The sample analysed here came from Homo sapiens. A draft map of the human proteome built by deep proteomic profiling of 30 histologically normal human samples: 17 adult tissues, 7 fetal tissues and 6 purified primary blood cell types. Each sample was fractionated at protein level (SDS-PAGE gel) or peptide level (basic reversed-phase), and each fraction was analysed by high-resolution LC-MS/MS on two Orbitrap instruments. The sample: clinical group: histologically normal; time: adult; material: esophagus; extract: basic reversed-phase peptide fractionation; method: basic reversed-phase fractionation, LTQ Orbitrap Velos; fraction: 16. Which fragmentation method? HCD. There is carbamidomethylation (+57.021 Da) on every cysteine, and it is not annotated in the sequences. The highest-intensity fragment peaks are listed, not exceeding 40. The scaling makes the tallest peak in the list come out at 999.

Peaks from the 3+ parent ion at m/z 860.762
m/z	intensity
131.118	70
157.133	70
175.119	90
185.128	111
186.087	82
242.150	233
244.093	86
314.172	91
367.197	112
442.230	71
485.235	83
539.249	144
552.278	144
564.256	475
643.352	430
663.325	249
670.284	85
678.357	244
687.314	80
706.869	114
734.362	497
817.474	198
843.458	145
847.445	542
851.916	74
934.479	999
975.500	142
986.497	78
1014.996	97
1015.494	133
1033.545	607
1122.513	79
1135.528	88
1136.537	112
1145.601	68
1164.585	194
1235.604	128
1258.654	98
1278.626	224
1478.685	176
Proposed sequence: (+42.01)-RFIECIIAEQNMVSVALGCATR, probability 90%
Chemical formula: C109H182N32O34S3 | Calculated monoisotopic mass: 2579.2658 Da | Bonds covered: 7 of 21 | From protein: Transketolase-like protein 2 (TKTL2, Q9H0I9) | Location: 362-383 | Taxon: Homo sapiens | Observed mass: 2579.264 Da
Fragment ions: y9 (934.479), y10 (1033.545), y8 (847.445), y5 (564.256), internal-ALG (242.150), y12 (1278.626), y11 (1164.585), internal-IA (185.128), internal-IAE (314.172), y1 (175.119), y16-NH3^2 (851.916), internal-IAEQ (442.230), internal-IA-CO (157.133)